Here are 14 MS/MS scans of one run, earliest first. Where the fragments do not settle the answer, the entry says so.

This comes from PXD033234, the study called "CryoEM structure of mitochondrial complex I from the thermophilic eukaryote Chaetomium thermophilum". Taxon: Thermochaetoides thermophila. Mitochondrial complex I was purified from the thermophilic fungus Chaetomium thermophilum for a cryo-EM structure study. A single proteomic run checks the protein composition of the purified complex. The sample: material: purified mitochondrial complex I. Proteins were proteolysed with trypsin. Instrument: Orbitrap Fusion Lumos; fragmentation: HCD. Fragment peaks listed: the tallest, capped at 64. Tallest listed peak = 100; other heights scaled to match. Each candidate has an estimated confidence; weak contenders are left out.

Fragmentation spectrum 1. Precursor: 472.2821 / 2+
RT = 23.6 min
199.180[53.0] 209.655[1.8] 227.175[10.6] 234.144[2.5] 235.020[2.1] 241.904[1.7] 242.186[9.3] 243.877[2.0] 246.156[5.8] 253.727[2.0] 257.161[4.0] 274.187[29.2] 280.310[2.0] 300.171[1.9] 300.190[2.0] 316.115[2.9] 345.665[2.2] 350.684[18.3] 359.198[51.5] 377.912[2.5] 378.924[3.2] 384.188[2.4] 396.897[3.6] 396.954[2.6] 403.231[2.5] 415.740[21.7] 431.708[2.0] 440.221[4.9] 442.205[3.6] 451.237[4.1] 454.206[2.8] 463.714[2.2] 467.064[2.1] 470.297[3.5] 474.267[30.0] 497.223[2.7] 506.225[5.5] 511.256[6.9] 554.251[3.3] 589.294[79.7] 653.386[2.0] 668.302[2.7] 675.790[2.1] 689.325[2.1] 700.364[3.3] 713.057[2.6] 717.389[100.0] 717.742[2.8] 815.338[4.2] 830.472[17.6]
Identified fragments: {"199.180": "a2", "227.175": "b2", "242.186": "int LK", "257.161": "y2-NH3", "274.187": "y2", "316.115": "int DAE", "350.684": "y6-NH3^2", "359.198": "y6^2", "403.231": "y3", "415.740": "y7^2", "470.297": "b4", "474.267": "y4", "589.294": "y5", "700.364": "y6-NH3", "717.389": "y6", "830.472": "y7"}
ID: LLKDAEVR [firm]
Modified residues: none
Monoisotopic mass: 942.5498 Da
Cleavages seen: 6 of 7

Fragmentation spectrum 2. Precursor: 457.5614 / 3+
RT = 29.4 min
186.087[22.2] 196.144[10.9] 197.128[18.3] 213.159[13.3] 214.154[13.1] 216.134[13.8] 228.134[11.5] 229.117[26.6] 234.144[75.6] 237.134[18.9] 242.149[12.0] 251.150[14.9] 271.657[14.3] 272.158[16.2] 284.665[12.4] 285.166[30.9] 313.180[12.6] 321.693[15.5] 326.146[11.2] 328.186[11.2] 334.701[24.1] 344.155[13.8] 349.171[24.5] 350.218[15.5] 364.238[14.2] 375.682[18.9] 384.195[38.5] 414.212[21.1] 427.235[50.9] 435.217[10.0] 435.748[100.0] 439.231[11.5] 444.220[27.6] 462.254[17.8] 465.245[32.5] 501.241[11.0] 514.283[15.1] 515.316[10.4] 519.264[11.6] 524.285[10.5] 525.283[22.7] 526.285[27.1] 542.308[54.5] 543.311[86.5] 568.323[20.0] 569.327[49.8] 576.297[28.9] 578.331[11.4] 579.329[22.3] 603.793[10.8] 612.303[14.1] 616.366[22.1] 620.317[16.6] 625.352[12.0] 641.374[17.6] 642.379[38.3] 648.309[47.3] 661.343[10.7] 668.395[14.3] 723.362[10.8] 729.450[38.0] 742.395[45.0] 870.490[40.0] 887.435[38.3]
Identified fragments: {"216.134": "y2-H2O", "234.144": "y2", "349.171": "y3", "462.254": "y4", "519.264": "b4", "576.297": "y5", "603.793": "y10-NH3^2", "612.303": "y10^2", "620.317": "a5", "648.309": "b5", "723.362": "y6"}
ID: FTRNEFNLDSK [firm]
Modified residues: none
Monoisotopic mass: 1369.6626 Da
Cleavages seen: 7 of 10

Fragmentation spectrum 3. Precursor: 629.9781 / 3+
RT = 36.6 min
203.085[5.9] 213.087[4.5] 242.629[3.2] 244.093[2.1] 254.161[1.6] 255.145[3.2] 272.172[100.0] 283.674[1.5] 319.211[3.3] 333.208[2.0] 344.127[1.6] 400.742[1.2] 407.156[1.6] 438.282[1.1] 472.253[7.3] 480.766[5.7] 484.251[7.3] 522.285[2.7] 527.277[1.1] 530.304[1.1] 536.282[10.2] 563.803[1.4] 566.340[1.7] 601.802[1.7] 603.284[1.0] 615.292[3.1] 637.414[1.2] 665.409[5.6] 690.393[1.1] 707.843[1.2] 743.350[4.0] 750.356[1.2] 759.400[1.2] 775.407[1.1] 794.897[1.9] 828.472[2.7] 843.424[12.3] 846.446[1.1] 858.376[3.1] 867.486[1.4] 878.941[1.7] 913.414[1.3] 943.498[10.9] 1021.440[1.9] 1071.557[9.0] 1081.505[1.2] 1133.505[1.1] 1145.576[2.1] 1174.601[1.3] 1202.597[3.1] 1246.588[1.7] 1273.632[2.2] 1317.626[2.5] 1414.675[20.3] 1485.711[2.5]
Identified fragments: {"203.085": "b2", "213.087": "int PD", "242.629": "y4^2", "244.093": "int DQ", "254.161": "y2-H2O", "255.145": "y2-NH3", "272.172": "y2", "344.127": "int MPD", "407.156": "int YDQ", "438.282": "int PALR", "566.340": "int PALRQ", "615.292": "y5", "665.409": "int PALRQV", "743.350": "y6", "794.897": "y13^2", "843.424": "y14^2", "858.376": "y7", "867.486": "b8", "878.941": "y15^2", "1021.440": "y8", "1145.576": "b10", "1273.632": "b11"}
ID: MAPALRQVYDQMPDPR [firm]
Modified residues: none
Monoisotopic mass: 1886.9131 Da
Cleavages seen: 9 of 15

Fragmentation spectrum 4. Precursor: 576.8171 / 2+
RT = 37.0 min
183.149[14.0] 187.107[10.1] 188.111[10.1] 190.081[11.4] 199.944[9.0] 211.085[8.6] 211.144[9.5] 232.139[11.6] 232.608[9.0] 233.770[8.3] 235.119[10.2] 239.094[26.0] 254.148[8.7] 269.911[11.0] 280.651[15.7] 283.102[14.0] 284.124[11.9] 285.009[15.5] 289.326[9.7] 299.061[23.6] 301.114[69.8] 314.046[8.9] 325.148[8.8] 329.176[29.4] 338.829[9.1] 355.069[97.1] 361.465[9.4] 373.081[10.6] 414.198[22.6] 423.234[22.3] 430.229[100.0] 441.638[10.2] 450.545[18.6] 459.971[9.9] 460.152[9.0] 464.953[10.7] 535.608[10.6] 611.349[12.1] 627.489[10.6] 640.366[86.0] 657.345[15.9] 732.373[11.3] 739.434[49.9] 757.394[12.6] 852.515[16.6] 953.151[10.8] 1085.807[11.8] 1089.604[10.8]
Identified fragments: {"283.102": "b3-H2O", "284.124": "int PGE", "301.114": "b3", "414.198": "b4", "430.229": "y4", "640.366": "y6", "739.434": "y7", "852.515": "y8"}
ID: DGQIVPIPGEK [good]
Modified residues: none
Monoisotopic mass: 1151.6186 Da
Cleavages seen: 4 of 10

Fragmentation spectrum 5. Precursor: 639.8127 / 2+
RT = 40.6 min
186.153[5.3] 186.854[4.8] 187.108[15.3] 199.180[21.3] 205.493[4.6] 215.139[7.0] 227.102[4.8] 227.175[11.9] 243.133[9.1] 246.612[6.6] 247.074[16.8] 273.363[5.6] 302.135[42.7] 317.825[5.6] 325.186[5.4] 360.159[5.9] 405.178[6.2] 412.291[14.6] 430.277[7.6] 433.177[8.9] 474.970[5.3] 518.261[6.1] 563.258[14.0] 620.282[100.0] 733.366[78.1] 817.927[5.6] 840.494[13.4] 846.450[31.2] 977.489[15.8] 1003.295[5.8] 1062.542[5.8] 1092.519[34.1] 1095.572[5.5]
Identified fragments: {"187.108": "b2", "199.180": "int LL-CO", "227.175": "int LL", "247.074": "int DM", "302.135": "b3", "360.159": "int DML", "405.178": "a4", "433.177": "b4", "563.258": "y5", "620.282": "y6", "733.366": "y7", "846.450": "y8", "977.489": "y9", "1092.519": "y10"}
ID: SVDMLLGGEMAR [firm]
Modified residues: none
Monoisotopic mass: 1277.6108 Da
Cleavages seen: 6 of 11

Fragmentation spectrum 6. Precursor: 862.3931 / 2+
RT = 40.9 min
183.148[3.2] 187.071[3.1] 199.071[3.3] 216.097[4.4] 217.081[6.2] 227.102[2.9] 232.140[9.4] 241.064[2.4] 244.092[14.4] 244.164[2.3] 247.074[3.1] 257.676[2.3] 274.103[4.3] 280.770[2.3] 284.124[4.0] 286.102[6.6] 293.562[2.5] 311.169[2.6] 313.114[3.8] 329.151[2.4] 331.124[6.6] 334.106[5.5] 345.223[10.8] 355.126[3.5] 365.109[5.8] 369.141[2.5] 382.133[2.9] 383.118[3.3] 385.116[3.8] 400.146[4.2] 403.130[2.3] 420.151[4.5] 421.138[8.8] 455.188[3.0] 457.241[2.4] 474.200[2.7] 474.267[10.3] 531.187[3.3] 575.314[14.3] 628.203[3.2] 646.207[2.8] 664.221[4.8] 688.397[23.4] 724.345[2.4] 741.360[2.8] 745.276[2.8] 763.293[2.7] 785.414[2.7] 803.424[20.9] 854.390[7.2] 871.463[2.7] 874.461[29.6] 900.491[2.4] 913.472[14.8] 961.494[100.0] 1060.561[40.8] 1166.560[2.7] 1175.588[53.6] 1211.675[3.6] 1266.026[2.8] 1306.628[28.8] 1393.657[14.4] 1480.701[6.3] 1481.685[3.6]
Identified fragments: {"187.071": "int GE", "199.071": "int ES-H2O", "216.097": "a3", "217.081": "int ES", "232.140": "y2", "244.092": "b3", "247.074": "int MD", "274.103": "int GES", "313.114": "b4-H2O", "331.124": "b4", "334.106": "int SMD", "345.223": "y3", "400.146": "b5-H2O", "421.138": "int SSMD", "457.241": "y4-NH3", "474.267": "y4", "531.187": "b6-H2O", "575.314": "y5", "646.207": "b7-H2O", "664.221": "b7", "688.397": "y6", "745.276": "b8-H2O", "763.293": "b8", "785.414": "y7-H2O", "803.424": "y7", "874.461": "y8", "961.494": "y9", "1060.561": "y10", "1175.588": "y11", "1306.628": "y12", "1393.657": "y13", "1480.701": "y14"}
ID: GGESSMDVSADLTELGR [firm]
Modified residues: none
Monoisotopic mass: 1722.7730 Da
Cleavages seen: 13 of 16

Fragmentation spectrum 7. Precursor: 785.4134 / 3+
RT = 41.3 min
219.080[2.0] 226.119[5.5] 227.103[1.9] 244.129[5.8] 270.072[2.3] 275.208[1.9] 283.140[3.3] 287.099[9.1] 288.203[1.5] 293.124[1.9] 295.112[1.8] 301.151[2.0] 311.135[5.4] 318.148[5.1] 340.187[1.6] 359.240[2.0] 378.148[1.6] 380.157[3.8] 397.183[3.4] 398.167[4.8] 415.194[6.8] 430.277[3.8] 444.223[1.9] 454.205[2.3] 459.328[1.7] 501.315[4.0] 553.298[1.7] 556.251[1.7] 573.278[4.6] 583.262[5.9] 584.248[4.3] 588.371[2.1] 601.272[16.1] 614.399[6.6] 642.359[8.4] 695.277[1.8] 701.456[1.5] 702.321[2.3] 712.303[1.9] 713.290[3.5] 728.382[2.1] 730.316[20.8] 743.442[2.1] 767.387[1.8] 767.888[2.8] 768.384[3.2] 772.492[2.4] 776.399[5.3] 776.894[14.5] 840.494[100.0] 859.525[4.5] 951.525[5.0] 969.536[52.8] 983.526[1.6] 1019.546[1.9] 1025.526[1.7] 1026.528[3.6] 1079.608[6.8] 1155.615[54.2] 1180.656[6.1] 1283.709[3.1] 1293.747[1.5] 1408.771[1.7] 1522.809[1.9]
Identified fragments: {"275.208": "y2", "318.148": "b3", "459.328": "y4", "588.371": "y5", "701.456": "y6", "772.492": "y7", "859.525": "y8", "983.526": "y18^2", "1079.608": "y10", "1180.656": "y11", "1293.747": "y12", "1408.771": "y13", "1522.809": "y14"}
ID: AVM[Oxidation]ATQTLNDLTGYSAIEAIKK [good]
Modified residues: oxidation on M3
Monoisotopic mass: 2353.2199 Da
Cleavages seen: 13 of 21

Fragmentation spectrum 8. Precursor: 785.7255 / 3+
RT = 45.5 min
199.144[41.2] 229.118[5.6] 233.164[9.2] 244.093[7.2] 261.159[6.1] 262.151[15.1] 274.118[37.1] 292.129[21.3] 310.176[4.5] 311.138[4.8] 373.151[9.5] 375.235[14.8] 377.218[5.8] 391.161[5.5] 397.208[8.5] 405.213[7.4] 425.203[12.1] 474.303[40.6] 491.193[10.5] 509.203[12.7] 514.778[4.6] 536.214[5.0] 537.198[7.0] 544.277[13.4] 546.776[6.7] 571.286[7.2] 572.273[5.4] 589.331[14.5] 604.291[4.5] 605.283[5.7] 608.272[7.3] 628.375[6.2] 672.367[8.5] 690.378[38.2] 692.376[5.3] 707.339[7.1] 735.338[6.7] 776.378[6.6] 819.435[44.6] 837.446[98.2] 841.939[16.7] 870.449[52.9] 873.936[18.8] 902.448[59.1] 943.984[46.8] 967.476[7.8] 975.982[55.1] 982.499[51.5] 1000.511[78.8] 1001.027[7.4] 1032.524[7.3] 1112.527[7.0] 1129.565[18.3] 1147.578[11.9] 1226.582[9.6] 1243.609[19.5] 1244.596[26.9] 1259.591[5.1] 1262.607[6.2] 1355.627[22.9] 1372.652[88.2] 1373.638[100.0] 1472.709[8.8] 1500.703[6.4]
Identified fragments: {"274.118": "b3-H2O", "292.129": "b3", "377.218": "a4", "405.213": "b4", "514.778": "y9-CH4SO^2", "546.776": "y9^2", "604.291": "y10^2", "628.375": "y6-CH4SO", "692.376": "y6", "841.939": "y15-CH4SO^2", "870.449": "y16-CH4SO^2", "873.936": "y15^2", "902.448": "y16^2", "943.984": "y17-CH4SO^2", "967.476": "y17-NH3^2", "975.982": "y17^2", "1032.524": "y18^2"}
ID: GSFLFGPVTLEDREDSVM[Oxidation]LAR [good]
Modified residues: oxidation on M18
Monoisotopic mass: 2354.1576 Da
Cleavages seen: 7 of 20

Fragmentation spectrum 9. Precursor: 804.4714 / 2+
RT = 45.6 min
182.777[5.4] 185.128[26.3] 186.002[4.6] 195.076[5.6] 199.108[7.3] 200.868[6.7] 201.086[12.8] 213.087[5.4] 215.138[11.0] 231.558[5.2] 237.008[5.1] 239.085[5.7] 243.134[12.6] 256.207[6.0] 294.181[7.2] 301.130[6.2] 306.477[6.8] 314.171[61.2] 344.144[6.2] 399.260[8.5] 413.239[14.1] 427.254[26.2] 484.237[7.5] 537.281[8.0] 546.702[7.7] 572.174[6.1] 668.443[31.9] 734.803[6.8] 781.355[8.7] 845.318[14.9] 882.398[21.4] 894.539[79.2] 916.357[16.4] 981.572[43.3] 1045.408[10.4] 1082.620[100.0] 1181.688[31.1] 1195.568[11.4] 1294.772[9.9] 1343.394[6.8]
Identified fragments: {"185.128": "b2", "201.086": "int AE", "215.138": "int EL-CO", "243.134": "int EL", "314.171": "b3", "399.260": "a4", "413.239": "int AELV", "427.254": "b4", "668.443": "y6", "894.539": "y8", "981.572": "y9", "1082.620": "y10", "1181.688": "y11", "1294.772": "y12"}
ID: LAELVTSPEPGLLIR [firm]
Modified residues: none
Monoisotopic mass: 1606.9294 Da
Cleavages seen: 7 of 14
Another precursor seems to contribute: HYWDNEAETAEAITEDGWFK [z=3] - y2 294.181, b2 301.130, y4 537.281, y6 781.355, b6 845.318, y7 882.398, b7 916.357, y10 1195.568

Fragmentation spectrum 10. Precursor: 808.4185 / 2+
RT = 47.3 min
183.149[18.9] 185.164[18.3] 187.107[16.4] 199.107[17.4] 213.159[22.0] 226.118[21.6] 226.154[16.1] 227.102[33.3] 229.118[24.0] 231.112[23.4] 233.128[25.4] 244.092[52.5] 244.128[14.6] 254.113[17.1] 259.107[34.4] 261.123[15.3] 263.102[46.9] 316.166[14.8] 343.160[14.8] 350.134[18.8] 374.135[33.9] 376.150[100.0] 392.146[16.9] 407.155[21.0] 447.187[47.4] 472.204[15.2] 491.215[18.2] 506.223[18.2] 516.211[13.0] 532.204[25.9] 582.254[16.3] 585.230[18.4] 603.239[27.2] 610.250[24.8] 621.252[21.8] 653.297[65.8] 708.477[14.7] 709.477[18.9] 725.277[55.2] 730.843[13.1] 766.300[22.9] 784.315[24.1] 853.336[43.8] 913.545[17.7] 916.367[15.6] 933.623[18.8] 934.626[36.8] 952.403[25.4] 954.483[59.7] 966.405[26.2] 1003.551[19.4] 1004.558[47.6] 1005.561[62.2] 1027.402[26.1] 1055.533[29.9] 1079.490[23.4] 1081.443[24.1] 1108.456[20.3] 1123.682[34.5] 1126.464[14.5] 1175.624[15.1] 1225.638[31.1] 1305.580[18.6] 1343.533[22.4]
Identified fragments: {"226.118": "b2-H2O", "227.102": "b2-NH3", "244.128": "b2", "954.483": "y8", "1055.533": "y9", "1225.638": "y11"}
ID: DKFGLTPVGFTMFR [good]
Modified residues: none
Monoisotopic mass: 1614.8228 Da
Cleavages seen: 4 of 13

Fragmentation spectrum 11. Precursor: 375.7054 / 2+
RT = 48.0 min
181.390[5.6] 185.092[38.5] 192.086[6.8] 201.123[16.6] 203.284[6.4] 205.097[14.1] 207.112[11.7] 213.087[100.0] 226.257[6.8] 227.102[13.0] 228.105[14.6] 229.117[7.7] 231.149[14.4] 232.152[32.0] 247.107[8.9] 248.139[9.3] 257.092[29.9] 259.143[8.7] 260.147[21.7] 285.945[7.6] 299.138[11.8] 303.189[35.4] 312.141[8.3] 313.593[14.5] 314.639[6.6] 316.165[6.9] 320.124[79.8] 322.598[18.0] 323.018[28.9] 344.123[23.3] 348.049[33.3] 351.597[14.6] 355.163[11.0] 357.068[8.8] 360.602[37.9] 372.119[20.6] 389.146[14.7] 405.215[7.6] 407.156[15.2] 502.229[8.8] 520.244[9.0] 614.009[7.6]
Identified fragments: {"205.097": "b2", "320.124": "b3", "502.229": "b5-H2O", "520.244": "b5"}
ID: FGDLSVL [fair]

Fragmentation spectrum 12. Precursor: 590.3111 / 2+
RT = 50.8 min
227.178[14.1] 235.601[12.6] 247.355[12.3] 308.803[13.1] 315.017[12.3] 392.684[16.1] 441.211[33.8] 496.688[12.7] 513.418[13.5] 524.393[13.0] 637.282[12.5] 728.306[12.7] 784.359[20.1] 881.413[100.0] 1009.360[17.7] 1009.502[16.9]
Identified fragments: {"392.684": "y6^2", "441.211": "y7^2", "784.359": "y6", "881.413": "y7", "1009.502": "y8"}
ID: GIKPPGYYER [good]
Modified residues: none
Monoisotopic mass: 1178.6084 Da
Cleavages seen: 3 of 9

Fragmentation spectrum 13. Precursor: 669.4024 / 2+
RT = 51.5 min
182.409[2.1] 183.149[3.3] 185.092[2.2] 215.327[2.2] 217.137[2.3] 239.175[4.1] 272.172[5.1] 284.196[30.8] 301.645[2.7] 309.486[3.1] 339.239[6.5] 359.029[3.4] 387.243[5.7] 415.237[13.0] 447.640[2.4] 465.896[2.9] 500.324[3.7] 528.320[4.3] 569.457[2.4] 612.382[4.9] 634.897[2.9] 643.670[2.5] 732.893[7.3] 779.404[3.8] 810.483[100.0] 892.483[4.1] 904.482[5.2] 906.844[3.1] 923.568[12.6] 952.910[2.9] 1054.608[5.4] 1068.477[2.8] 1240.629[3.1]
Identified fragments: {"284.196": "b3", "387.243": "a4", "415.237": "b4", "500.324": "a5", "528.320": "b5", "612.382": "y5", "810.483": "y7", "923.568": "y8", "1054.608": "y9"}
ID: GLLMIPTPLNLR [good]
Modified residues: none
Monoisotopic mass: 1336.7901 Da
Cleavages seen: 4 of 11

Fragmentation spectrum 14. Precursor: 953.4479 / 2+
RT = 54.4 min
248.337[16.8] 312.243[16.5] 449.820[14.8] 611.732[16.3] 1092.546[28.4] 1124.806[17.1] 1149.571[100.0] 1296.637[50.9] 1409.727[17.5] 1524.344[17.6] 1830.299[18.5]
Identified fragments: {"1092.546": "y10", "1149.571": "y11", "1296.637": "y12", "1409.727": "y13"}
ID: YSMDLFGPSDAVFMLGR [good]
Modified residues: none
Monoisotopic mass: 1904.8801 Da
Cleavages seen: 4 of 16